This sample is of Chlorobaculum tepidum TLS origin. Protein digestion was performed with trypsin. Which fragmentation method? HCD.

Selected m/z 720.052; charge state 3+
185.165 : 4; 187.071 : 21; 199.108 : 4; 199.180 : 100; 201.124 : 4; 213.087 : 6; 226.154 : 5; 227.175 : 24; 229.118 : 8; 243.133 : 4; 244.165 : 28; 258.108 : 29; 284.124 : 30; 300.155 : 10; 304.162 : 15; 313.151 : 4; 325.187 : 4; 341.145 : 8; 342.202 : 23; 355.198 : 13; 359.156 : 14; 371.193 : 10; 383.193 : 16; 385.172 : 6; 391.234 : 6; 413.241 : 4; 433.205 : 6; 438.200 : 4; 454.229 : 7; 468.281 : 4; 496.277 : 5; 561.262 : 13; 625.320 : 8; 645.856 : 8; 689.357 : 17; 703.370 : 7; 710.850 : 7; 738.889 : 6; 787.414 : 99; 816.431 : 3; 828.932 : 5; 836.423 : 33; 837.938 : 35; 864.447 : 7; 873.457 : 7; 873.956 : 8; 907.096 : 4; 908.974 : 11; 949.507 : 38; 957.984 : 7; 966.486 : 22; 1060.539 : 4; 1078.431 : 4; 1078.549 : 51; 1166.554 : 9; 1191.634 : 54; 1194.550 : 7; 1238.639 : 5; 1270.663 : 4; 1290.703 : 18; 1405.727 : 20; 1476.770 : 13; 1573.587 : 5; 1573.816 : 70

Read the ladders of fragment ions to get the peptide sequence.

Taking the precursor at m/z 720.052 with its charge of 3+, we get a neutral mass of 2157.134 Da.

The y series goes from the C-terminus, and its starting value is water plus a proton (19.018):
y2 304.162: +285.144 = possibly E + R, or V + W (order not shown)
y3 433.205: +129.043 = E
y4 561.262: +128.057 = Q
y5 689.357: +128.095 = K
y6 836.423: +147.066 = F
y7 949.507: +113.084 = L/I
y8 1078.549: +129.042 = E
y9 1191.634: +113.085 = L/I
y10 1290.703: +99.069 = V
y11 1405.727: +115.024 = D
y12 1476.770: +71.043 = A
y13 1573.816: +97.046 = P
Difference between MH+ and the last y ion: 584.33 = an unassigned stretch

b series from the N-terminal end, starting value H+ (1.007):
b2 227.175: +226.168 = maybe L/I + L/I
b3 342.202: +115.027 = D
b4 413.241: +71.039 = A

From b 413.241, y 1573.816 and the neutral mass: 172.09 = possibly A + T (order not shown)

Putting the steps together: (226.168 Da)DA(172.09 Da)PADVLELFKQE(285.144 Da). This is not a full sequence. Leu and Ile weigh the same, so both are written L.

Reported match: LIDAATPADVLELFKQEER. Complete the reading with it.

LI weighs 226.168, for the gap of 226.168.
AT weighs 172.085, for the gap of 172.09.
ER weighs 285.144, for the gap of 285.144.
Total: 2157.132 Da calculated, 2157.134 Da from the precursor.

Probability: 0.99
Fragment annotation:
199.180 a2
787.414 y13^2
1573.816 y13
1191.634 y9
1078.549 y8
949.507 y7
837.938 y14^2
836.423 y6
284.124 internal PAD
258.108 internal QE
227.175 b2
342.202 b3
966.486 y17^2
187.071 internal DA
1405.727 y11
1290.703 y10
689.357 y5
383.193 internal PADV
304.162 y2
359.156 internal DAAT
1476.770 y12
561.262 y4
908.974 y16^2
300.155 internal IDA
371.193 internal IDAA
873.956 y15^2 M+1
645.856 y10^2
625.320 internal PADVLE
229.118 internal ID
957.984 y17-NH3^2
703.370 y11^2
864.447 y15-H2O^2
873.457 y15^2
385.172 internal TPAD
738.889 y12^2
433.205 y3
496.277 internal PADVL
828.932 y14-H2O^2
201.124 internal ID-CO
413.241 b4
1060.539 y8-H2O
199.108 internal TP
243.133 internal LE